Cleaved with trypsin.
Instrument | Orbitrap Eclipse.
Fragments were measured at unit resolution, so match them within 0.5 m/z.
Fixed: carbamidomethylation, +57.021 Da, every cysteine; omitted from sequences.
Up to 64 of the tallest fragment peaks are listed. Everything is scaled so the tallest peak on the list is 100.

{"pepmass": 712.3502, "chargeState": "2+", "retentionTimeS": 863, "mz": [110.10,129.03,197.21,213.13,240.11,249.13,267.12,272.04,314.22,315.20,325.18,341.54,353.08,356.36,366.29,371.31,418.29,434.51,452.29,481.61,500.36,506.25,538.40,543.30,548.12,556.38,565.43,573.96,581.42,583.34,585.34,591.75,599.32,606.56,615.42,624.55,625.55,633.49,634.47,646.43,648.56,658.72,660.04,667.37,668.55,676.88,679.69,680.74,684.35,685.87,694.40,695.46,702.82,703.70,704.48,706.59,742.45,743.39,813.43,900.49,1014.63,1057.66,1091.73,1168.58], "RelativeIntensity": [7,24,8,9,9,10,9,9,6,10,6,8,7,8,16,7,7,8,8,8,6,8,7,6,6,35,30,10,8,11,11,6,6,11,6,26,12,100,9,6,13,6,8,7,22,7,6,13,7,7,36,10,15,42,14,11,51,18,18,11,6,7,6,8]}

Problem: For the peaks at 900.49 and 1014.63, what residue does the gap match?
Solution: The spacing of 114.14 matches asparagine (N), whose residue mass is 114.04.

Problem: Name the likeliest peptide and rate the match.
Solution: ASPGPNSAPASQSPR
Confidence in the match: 0.99
Lower-ranked matches: none

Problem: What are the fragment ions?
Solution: y13++ 633.49 | y7 742.45 | prec-H2O++ 703.70 | y11++ 556.38 | y13-H2O++ 624.55 | y7 isotope 743.39 | y8 813.43 | y9 900.49 | a7 583.34 | y2 272.04 | y12 1168.58 | b6-H2O 506.25 | y14++ 676.88 | y10 1014.63

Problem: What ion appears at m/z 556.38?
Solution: m/z 556.38 is y11++: the last 11 residues (PNSAPASQSPR), charge 2+.

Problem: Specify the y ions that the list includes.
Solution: y2, y7, y8, y9, y10, y11, y12, y13 and y14.